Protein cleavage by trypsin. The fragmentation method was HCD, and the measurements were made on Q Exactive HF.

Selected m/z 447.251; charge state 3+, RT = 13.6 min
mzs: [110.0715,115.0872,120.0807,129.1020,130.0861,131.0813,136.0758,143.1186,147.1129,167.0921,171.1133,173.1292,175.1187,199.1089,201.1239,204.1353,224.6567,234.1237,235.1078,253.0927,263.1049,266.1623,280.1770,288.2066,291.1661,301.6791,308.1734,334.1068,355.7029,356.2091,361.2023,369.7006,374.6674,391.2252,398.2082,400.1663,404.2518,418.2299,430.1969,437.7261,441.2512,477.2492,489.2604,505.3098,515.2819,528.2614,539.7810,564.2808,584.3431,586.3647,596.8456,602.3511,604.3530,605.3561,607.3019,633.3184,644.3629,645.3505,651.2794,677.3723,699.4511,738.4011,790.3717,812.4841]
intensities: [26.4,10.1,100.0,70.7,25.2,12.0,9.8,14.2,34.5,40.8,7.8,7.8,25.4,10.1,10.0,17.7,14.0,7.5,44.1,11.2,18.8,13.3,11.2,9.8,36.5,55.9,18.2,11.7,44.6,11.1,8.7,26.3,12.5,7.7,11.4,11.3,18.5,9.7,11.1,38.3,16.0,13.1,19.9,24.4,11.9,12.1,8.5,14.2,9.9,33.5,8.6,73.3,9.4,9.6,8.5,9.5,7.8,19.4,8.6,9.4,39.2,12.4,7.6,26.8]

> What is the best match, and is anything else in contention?
FN[Deamidated]HKPLPTIGSK
Confidence: 98%

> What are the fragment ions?
imm(F) at 120.08; y(6) at 602.35; y(1)-H2O at 129.10; y(6)²⁺ at 301.68; a(2) at 235.11; y(3) at 291.17; y(1) at 147.11; y(8) at 812.48; imm(H) at 110.07; b(6)²⁺ at 369.70; y(1)-NH3 at 130.09; b(2) at 263.10; y(4) at 404.25; precursor-H2O³⁺ at 441.25; int IG-CO at 143.12; int HK at 266.16; b(6) at 738.40; b(4) at 528.26; b(3) at 400.17; int N[Deamidated]H at 253.09; int PT at 199.11; y(6)-H2O at 584.34; b(7)²⁺ at 418.23; y(11)²⁺ at 596.85; b(5)-H2O at 607.30; int IG at 171.11

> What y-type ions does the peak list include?
y1, y3, y4, y6, y8 and y11.

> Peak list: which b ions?
b2, b3, b4, b6 and b7.

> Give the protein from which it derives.
Saccharopine dehydrogenase-like oxidoreductase (SMAX5B_012627, A0A2U9BDP2), residues 220 to 231; the same sequence is also encoded elsewhere (other genes: 2).